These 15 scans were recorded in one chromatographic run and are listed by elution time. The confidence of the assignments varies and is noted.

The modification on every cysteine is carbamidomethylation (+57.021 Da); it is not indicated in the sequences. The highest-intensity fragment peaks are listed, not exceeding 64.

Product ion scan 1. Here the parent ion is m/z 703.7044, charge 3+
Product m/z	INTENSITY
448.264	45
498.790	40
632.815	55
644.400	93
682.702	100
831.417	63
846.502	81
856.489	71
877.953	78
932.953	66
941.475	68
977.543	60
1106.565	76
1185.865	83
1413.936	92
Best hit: KVQSVGEKM[+15.9949]EMTTPVITSK (confidence 0.85)
Matched intensity: 54%; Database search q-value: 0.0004; Measured neutral mass: 2108.091 Da; Residues whose order the peaks leave open: K1-V2, Q3-K8, P14-V15, I16-K19
Peak labels:
- y6, 644.400
- y8, 846.502
- y9, 977.543
- y10, 1106.565
- y17^2, 941.475
- b8, 856.489
- b15^2, 831.417
- y17-NH3^2, 932.953

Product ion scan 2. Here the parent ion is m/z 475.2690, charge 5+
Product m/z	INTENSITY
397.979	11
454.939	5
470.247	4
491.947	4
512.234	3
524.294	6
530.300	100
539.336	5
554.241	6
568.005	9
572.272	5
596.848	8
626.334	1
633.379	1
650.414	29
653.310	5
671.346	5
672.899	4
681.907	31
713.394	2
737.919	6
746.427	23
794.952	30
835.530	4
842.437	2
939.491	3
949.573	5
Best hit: EGQSIGVIPEGIDKNGKPHKLR (confidence 0.90)
Matched intensity: 86%; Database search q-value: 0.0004; Measured neutral mass: 2371.309 Da; Residues whose order the peaks leave open: E1-G6, G11-I12, G16-K17, P18-R22
Peak labels:
- y5, 650.414
- y7, 835.530
- y8, 949.573
- y9^2, 539.336
- y10^2, 596.848
- y12^2, 681.907
- y12^3, 454.939
- y13^2, 746.427
- y14^2, 794.952
- y14^3, 530.300
- y15^3, 568.005
- b6, 572.272
- b7, 671.346
- y5-NH3, 633.379
- y12-H2O^2, 672.899
- y13-NH3^2, 737.919
- internal-PEGID, 512.234

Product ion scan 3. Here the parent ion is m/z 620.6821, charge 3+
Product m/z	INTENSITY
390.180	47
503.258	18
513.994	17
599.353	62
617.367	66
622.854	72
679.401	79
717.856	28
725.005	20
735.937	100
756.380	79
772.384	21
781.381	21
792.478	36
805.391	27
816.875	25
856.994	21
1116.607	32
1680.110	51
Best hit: M[+15.9949]EILIKDANAKATANIK (confidence 0.90)
Matched intensity: 59%; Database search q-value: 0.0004; Measured neutral mass: 1859.024 Da; Residues whose order the peaks leave open: D7-K11, A12-K17
Peak labels:
- y6, 617.367
- y11, 1116.607
- y12^2, 622.854
- y13^2, 679.401
- y14^2, 735.937
- y15^2, 792.478
- y16^2, 856.994
- b4, 503.258
- y6-H2O, 599.353

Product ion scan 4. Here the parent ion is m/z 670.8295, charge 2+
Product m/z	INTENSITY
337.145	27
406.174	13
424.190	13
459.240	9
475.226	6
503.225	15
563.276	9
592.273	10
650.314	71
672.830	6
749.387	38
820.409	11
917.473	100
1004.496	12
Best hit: [-17.0265]-QPQSPAVSATESR (confidence 0.99)
Matched intensity: 96%; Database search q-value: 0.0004; Measured neutral mass: 1339.644 Da; Residues whose order the peaks leave open: Q1-Q3, A9-R13
Peak labels:
- y5, 563.276
- y6, 650.314
- y7, 749.387
- y8, 820.409
- y9, 917.473
- y9^2, 459.240
- y10, 1004.496
- b3, 337.145
- b4, 424.190
- b6, 592.273
- b4-H2O, 406.174
- b5-H2O, 503.225

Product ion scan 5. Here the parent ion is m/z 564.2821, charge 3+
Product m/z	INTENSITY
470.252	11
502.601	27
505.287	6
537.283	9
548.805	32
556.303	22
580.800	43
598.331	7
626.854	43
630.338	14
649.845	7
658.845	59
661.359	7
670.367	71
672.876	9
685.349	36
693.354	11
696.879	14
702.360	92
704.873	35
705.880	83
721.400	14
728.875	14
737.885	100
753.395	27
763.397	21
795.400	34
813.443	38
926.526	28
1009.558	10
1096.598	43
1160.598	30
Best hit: TDASGVSM[+15.9949]LKEHLMR (confidence 0.99)
Matched intensity: 81%; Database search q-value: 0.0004; Protein's organism: Arabidopsis thaliana; Measured neutral mass: 1689.824 Da; Residues whose order the peaks leave open: H12-R15
Peak labels:
- y4, 556.303
- y5, 685.349
- y6, 813.443
- y7, 926.526
- y8^2, 537.283
- y9, 1160.598
- y9^2, 580.800
- y10^2, 630.338
- y11^2, 658.845
- y12^2, 702.360
- y13^2, 737.885
- y14^2, 795.400
- y8-CH4SO, 1009.558
- y8-CH4SO^2, 505.287
- y9-CH4SO, 1096.598
- y9-CH4SO^2, 548.805
- y11-H2O^2, 649.845
- y12-CH4SO^2, 670.367
- y12-H2O^2, 693.354
- y13-CH4SO^2, 705.880
- y13-H2O^2, 728.875
- y14-CH4SO^2, 763.397

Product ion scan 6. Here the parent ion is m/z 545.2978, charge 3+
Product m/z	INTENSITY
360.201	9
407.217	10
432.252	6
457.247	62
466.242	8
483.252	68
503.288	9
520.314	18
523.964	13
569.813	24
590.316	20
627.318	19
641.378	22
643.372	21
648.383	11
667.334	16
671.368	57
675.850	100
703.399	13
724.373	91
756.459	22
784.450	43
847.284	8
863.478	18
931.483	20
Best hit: VRNGPFIM[+15.9949]LSATKPS (confidence 0.90)
Matched intensity: 42%; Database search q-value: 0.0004; Measured neutral mass: 1632.872 Da; Residues whose order the peaks leave open: V1-F6, T12-S15
Peak labels:
- y4, 432.252
- y5, 503.288
- y6, 590.316
- y7, 703.399
- b6, 671.368
- b7, 784.450
- b8, 931.483
- b8^2, 466.242
- b8-H2O^2, 457.247
- a6, 643.372
- a7, 756.459
- parent-CH4SO^3, 523.964

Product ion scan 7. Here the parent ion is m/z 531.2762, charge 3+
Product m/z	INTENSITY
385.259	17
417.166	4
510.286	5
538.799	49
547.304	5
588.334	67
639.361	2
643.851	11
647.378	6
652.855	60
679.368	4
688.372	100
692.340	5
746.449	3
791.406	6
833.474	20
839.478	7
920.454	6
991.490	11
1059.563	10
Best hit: DTAEVGYSLRDLPR (confidence 0.90)
Matched intensity: 85%; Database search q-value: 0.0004; Measured neutral mass: 1590.807 Da; Residues whose order the peaks leave open: D1-T2, Y7-D11, L12-R14
Peak labels:
- y3, 385.259
- y8^2, 510.286
- y9^2, 538.799
- y10^2, 588.334
- y11^2, 652.855
- y12^2, 688.372
- b4, 417.166
- y5-NH3, 639.361
- y7-NH3, 839.478
- y9-NH3, 1059.563
- y11-H2O^2, 643.851
- y12-H2O^2, 679.368

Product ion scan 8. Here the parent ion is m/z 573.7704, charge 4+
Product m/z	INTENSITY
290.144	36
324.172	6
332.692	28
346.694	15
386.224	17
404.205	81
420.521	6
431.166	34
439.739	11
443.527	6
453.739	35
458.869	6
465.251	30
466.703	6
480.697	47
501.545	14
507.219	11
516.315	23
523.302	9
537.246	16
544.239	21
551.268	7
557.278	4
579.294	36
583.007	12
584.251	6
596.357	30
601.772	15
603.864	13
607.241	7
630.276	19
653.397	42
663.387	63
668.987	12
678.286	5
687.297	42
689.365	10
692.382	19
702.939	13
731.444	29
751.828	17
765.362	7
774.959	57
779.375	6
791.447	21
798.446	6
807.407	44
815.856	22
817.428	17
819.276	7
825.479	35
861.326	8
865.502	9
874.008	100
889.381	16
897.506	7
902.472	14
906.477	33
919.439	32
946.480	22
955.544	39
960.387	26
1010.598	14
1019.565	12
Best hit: unassigned
Measured neutral mass: 2291.052 Da

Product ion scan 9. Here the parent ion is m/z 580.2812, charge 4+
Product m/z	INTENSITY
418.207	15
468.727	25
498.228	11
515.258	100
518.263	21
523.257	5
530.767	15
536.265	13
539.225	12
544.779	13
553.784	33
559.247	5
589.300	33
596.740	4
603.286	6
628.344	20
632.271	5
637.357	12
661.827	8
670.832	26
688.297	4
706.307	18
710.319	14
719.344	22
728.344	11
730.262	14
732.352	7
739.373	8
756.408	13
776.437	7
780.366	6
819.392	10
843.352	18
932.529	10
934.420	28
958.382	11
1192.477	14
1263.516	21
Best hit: no peptide assigned
Measured neutral mass: 2317.096 Da

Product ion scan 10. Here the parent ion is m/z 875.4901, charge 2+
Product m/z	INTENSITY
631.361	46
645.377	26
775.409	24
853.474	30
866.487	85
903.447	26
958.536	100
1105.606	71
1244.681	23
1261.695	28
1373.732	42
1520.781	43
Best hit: VIFERFPSTLANLSR (confidence 0.60)
Measured neutral mass: 1748.966 Da
Peak labels:
- y9, 958.536
- y10, 1105.606
- b5, 645.377
- b11, 1261.695
- b11^2, 631.361
- y12-NH3, 1373.732
- y13-NH3, 1520.781
- b6-NH3, 775.409
- b11-NH3, 1244.681
- parent-H2O^2, 866.487

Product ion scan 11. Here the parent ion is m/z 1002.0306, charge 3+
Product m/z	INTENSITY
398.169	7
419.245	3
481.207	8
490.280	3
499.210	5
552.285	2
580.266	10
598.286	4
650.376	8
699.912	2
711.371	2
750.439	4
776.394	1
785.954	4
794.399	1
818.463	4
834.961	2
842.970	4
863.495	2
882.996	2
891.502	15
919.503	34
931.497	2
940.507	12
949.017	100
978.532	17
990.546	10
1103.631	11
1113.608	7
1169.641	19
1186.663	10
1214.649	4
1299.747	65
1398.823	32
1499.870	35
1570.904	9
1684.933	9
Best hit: unidentified
Measured neutral mass: 3003.070 Da

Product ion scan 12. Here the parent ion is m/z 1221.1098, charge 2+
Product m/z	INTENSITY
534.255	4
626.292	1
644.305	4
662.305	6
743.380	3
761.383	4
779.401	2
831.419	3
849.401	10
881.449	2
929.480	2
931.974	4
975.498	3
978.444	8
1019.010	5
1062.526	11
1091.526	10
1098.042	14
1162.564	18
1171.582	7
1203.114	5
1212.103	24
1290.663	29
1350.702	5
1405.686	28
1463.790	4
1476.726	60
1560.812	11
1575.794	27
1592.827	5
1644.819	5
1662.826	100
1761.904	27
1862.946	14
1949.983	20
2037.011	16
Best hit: VFASSSTVSVADKAIESVEETER (confidence 0.99)
Matched intensity: 94%; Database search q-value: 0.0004; Measured neutral mass: 2440.205 Da; Residues whose order the peaks leave open: S17-E19, T21-R23
Peak labels:
- y4, 534.255
- y7, 849.401
- y8, 978.444
- y9, 1091.526
- y10, 1162.564
- y11, 1290.663
- y12, 1405.686
- y13, 1476.726
- y14, 1575.794
- y15, 1662.826
- y16, 1761.904
- y16^2, 881.449
- y17, 1862.946
- y17^2, 931.974
- y18, 1949.983
- y18^2, 975.498
- y20^2, 1062.526
- y21^2, 1098.042
- y22^2, 1171.582
- b8, 779.401
- b14, 1350.702
- b15, 1463.790
- b16, 1592.827
- b20, 2037.011
- b20^2, 1019.010
- y15-H2O, 1644.819
- b8-H2O, 761.383
- b17-H2O^2, 831.419
- parent-H2O^2, 1212.103

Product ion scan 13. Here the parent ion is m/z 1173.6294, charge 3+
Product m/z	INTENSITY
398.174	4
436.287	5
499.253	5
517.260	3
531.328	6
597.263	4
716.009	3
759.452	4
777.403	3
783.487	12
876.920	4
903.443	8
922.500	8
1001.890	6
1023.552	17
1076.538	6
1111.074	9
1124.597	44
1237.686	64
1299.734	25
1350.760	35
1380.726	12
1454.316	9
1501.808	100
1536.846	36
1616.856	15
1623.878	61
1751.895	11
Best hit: TISSQPPLKFSLPADNAQSWLLTTYLDKDIR (confidence 0.90)
Matched intensity: 82%; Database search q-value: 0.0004; Measured neutral mass: 3517.866 Da; Residues whose order the peaks leave open: T1-Q5, P6-L12, P13-Q18, L26-D27, K28-R31
Peak labels:
- y4, 531.328
- y7, 922.500
- y8, 1023.552
- y9, 1124.597
- y10, 1237.686
- y11, 1350.760
- y12, 1536.846
- y13, 1623.878
- y26^2, 1501.808
- b5, 517.260
- b12, 1299.734
- b25^2, 1380.726
- b5-H2O, 499.253
- b20-NH3^2, 1076.538
- internal-PADNAQ, 597.263

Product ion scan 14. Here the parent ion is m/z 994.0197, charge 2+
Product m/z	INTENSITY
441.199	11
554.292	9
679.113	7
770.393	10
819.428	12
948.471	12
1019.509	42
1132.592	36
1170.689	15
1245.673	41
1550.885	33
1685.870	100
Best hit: VTTPDDLLLAERILSEDS (confidence 0.90)
Matched intensity: 88%; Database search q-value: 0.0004; Measured neutral mass: 1986.025 Da; Residues whose order the peaks leave open: V1-T3, P4-L7, R12-L14, S15-S18
Peak labels:
- y7, 819.428
- y8, 948.471
- y9, 1019.509
- y10, 1132.592
- y11, 1245.673
- y15, 1685.870
- b14, 1550.885
- internal-PDDL, 441.199

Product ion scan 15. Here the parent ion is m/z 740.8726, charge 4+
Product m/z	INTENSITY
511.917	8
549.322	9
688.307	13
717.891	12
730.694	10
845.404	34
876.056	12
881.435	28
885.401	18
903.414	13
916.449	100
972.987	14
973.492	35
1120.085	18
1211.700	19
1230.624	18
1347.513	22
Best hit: ATDTGEIGSALLAAEEAIEDVEETERLK (confidence 0.60)
Measured neutral mass: 2959.461 Da
Peak labels:
- y14^2, 845.404
- y16^2, 916.449
- y17^2, 972.987
- b7, 688.307
- b10, 903.414
- b10-H2O, 885.401

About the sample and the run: The analysed material came from Arabidopsis thaliana. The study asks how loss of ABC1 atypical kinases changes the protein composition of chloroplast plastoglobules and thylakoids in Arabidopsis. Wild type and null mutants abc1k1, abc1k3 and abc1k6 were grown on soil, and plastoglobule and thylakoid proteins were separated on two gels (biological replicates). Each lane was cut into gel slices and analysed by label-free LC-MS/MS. Sample details: strain: Col-0; time: 2.5 weeks growth; medium: soil, 16 hour photoperiod. Digestion enzyme: trypsin. Measured on Q Exactive.